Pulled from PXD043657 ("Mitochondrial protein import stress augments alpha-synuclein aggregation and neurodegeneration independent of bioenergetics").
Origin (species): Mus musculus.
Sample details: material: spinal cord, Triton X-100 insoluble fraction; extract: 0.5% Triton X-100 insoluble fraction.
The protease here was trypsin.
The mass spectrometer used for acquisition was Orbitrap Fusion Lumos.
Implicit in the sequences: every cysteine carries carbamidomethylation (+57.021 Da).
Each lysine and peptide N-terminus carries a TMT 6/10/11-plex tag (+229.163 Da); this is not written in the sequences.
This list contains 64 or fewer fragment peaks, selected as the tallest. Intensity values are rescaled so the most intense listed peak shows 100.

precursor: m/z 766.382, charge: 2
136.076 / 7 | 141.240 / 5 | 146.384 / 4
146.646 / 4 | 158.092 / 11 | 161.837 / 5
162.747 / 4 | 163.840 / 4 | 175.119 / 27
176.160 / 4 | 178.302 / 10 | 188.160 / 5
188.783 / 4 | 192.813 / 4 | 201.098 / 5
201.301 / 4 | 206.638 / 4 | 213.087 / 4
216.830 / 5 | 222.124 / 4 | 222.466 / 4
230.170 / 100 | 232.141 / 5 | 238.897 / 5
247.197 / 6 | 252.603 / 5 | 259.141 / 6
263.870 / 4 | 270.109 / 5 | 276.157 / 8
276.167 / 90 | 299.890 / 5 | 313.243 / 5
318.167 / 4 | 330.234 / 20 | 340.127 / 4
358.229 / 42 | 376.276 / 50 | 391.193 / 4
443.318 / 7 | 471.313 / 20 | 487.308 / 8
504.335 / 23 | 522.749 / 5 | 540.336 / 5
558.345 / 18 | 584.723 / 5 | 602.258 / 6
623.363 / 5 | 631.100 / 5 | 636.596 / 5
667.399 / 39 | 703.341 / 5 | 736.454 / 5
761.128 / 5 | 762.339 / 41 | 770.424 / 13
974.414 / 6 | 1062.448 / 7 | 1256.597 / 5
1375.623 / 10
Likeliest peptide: QLSPN[Deamidated]GGQEDTR, 0.99
Elemental formula: C59[13C]4H103N18[15N]O25
Calculated mass: 1530.7477 Da
Cleavages seen: 7 of 11
Precursor neutral mass: 1530.749 Da
Order taken from the database: P4-N5, G6-E9
Peak identities: 158.092 [y1-NH3] | 175.119 [y1] | 213.087 [internal PN[Deamidated]] | 230.170 [cleaved tag] | 259.141 [y2-NH3] | 270.109 [internal PN[Deamidated]G] | 276.167 [y2] | 330.234 [a1] | 358.229 [b1] | 391.193 [y3] | 443.318 [a2] | 471.313 [b2] | 540.336 [b3-H2O] | 558.345 [b3] | 762.339 [y7] | 770.424 [b5] | 974.414 [y9] | 1256.597 [b10]